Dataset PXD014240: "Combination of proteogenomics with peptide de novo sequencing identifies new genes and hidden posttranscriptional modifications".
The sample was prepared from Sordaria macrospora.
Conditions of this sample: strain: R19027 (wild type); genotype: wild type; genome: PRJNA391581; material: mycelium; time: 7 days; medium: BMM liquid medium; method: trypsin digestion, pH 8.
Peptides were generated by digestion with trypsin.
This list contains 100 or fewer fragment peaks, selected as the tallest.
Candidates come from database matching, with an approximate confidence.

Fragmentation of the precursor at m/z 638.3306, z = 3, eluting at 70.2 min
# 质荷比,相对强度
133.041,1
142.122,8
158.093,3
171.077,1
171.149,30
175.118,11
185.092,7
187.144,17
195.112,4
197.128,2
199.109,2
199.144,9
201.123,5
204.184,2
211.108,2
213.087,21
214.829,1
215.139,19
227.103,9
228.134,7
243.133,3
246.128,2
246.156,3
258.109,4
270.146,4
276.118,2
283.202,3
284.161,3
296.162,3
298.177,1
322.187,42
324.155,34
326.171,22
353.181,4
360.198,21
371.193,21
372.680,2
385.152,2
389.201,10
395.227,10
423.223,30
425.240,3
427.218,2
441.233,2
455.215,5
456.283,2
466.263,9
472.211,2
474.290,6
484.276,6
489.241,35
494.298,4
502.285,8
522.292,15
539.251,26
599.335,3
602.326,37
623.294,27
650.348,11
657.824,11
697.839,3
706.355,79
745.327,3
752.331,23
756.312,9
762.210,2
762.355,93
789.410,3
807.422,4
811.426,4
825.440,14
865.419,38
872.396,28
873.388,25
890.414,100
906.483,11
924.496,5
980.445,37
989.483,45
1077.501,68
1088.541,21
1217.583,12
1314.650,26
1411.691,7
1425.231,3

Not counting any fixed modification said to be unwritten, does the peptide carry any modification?
Yes. Modification list: carbamidomethylation on C12.

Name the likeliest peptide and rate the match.
#1 ITSSLPPEVVQC(cam)LENAR, probability 99%

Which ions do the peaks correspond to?
158.09 (y1-NH3), 171.15 (int(VV-CO)), 175.12 (y1), 187.14 (a2), 195.11 (int(PP)), 197.13 (b2-H2O), 199.11 (int(PE-CO)), 199.14 (int(VV)), 201.12 (int(SL)), 215.14 (b2), 227.10 (int(PE)), 228.13 (int(VQ)), 243.13 (int(LE)), 246.16 (y2), 258.11 (int(TSS-H2O)), 276.12 (int(TSS)), 284.16 (b3-H2O), 298.18 (int(SLP)), 324.16 (int(PPE)), 326.17 (int(PEV)), 360.20 (y3), 371.19 (b4-H2O), 372.68 (y6-H2O++), 389.20 (b4), 395.23 (int(SLPP)), 423.22 (int(PPEV)), 425.24 (int(PEVV)), 472.21 (y4-NH3), 474.29 (a5), 484.28 (b5-H2O), 489.24 (y4), 502.29 (b5), 522.29 (int(PPEVV)), 599.34 (b6), 602.33 (y5), 650.35 (int(PPEVVQ)), 657.82 (y11++), 697.84 (y12-NH3++), 706.36 (y12++), 745.33 (y6-NH3), 762.36 (y6), 807.42 (b8-H2O), 825.44 (b8), 872.40 (y7-H2O), 873.39 (y7-NH3), 890.41 (y7), 906.48 (b9-H2O), 924.50 (b9), 989.48 (y8), 1088.54 (y9), 1217.58 (y10), 1314.65 (y11), 1411.69 (y12)

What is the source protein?
Pyridoxamine 5'-phosphate oxidase N-terminal domain-containing protein (SMACR_01281, A0A8S8ZZQ0), residues 20 to 36.

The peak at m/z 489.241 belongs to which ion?
Peak m/z 489.241 -> y4: the last 4 residues (ENAR), charge 1+.